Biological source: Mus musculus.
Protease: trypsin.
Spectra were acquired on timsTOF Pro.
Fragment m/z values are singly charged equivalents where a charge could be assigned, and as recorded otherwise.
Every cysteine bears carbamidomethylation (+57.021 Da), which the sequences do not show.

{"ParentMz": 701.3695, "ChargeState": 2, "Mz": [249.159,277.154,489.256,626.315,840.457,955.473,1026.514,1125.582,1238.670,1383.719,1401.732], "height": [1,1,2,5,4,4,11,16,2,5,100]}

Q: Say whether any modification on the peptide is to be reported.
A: Yes: hydroxyisobutyrylation on K6.

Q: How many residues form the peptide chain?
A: Residues: 10.

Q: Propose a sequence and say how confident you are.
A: YLVADK[+86.0368]HWQR
Assignment confidence: 90%

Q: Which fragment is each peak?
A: 249.159 a(2), 277.154 b(2), 489.256 y(3), 626.315 y(4), 840.457 y(5), 955.473 y(6), 1026.514 y(7), 1125.582 y(8), 1238.670 y(9), 1401.732 parent

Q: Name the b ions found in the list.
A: b2.

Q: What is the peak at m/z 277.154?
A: That peak, m/z 277.154, is b(2): the first 2 residues (YL), charge 1+.